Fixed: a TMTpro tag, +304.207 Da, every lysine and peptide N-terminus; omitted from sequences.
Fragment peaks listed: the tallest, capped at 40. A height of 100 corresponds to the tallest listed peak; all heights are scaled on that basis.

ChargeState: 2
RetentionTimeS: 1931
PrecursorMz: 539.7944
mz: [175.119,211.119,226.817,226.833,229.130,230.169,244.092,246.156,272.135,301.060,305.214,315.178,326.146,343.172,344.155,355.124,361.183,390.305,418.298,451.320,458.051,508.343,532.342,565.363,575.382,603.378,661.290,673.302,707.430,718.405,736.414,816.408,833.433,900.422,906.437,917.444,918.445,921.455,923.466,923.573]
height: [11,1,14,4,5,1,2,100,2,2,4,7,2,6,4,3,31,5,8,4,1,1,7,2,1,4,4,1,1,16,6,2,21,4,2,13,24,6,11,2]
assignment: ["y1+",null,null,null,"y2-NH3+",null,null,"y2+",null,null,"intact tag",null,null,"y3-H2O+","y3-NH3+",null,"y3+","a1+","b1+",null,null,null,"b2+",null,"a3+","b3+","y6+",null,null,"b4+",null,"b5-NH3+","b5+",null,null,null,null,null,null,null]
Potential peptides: {"INADN(deam)AR": "probable, 95%", "LNADN(deam)AR": "outside chance, 5%"}
The I/L forms fit the peaks equally well.
PTMs: deamidation on N5
Molecular formula: C38[13C]7H76N12[15N]2O16
Theoretical neutral mass: 1077.5739 Da
Mass error: +0.3 ppm
Bond coverage: 6 of 6
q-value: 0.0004
From protein: Putative methyl accepting chemotaxis protein (Bd1340, Q6MNB9)
Species: Bdellovibrio bacteriovorus
Precursor neutral mass: 1077.574 Da
Residues whose order the peaks leave open: none

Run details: Proteins were proteolysed with trypsin. The data come from Orbitrap Fusion Lumos.